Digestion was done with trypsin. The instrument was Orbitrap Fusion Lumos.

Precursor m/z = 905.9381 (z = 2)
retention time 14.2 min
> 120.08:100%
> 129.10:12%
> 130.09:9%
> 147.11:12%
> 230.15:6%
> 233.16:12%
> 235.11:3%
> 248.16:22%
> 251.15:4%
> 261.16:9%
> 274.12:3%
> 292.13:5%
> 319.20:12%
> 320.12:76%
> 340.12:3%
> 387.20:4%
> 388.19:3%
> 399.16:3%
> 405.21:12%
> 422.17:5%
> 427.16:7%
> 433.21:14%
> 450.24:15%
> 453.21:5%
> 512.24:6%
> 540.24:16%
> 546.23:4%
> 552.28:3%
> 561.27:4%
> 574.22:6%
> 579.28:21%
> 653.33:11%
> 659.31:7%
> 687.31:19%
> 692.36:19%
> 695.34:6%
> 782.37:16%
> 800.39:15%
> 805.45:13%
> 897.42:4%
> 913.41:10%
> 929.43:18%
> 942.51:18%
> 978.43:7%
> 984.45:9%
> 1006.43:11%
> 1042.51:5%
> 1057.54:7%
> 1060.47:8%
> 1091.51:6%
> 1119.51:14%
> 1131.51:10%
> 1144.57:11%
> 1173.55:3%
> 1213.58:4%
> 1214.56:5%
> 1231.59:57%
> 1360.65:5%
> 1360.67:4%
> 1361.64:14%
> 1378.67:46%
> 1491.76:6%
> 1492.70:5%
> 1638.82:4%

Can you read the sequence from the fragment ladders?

The precursor m/z of 905.9381 at charge 2+ translates to a neutral mass of 1809.862 Da.

y ladder, starting at 19.018 for water plus a proton, read from the C-terminus:
y1 147.11: +128.09 = K
y2 248.16: +101.05 = T
y3 319.20: +71.04 = A
y4 450.24: +131.04 = M
y5 579.28: +129.04 = E
y6 692.36: +113.08 = L/I
y7 805.45: +113.09 = L/I
y8 942.51: +137.06 = H
y9 1057.54: +115.03 = D
y10 1144.57: +87.03 = S
y11 1231.59: +87.02 = S
y12 1378.67: +147.08 = F
y13 1491.76: +113.09 = L/I
y14 1638.82: +147.06 = F
Step from the final y ion to the whole peptide (MH+): 172.05 = a gap, perhaps D + G

b ladder as read from the N-terminus, with a proton (1.007) as the base:
b 320.12: +319.11 = a gap, not read here
b 433.21: +113.09 = L/I
b 1006.43: +573.22 = a gap, not read here
b 1119.51: +113.08 = L/I
b 1361.64: +242.13 = a gap, perhaps E + L/I, or K + N

Result: <gap 172.05>FLFSSDHLLEMATK, incomplete where a mass is shown. Leu and Ile weigh the same, so both are written L.

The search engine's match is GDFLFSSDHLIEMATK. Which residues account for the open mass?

172.05: GD, 172.048 by calculation
Calculated mass 1809.861 Da; observed 1809.862 Da.

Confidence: very high, 99%
Peak annotations: immonium F = 120.08, b3 = 320.12, y11 = 1231.59, y12 = 1378.67, y2 = 248.16, y5 = 579.28, y6 = 692.36, y8 = 942.51, y4 = 450.24, b12 = 1361.64, b10 = 1119.51, b4 = 433.21, y7 = 805.45, y1 = 147.11, int FL-CO = 233.16, a4 = 405.21, y3 = 319.20, y1-H2O = 129.10, b9 = 1006.43, y10 = 1144.57, y1-NH3 = 130.09, int FL = 261.16, y9 = 1057.54, int SSDH = 427.16, a9 = 978.43, y2-H2O = 230.15, y13 = 1491.76, a10 = 1091.51, a3 = 292.13, y12-H2O = 1360.65, int SDHL = 453.21, y14 = 1638.82, y5-H2O = 561.27, parent-NH3²⁺ = 897.42, int HL = 251.15, y11-H2O = 1213.58, int SDH = 340.12, int FS = 235.11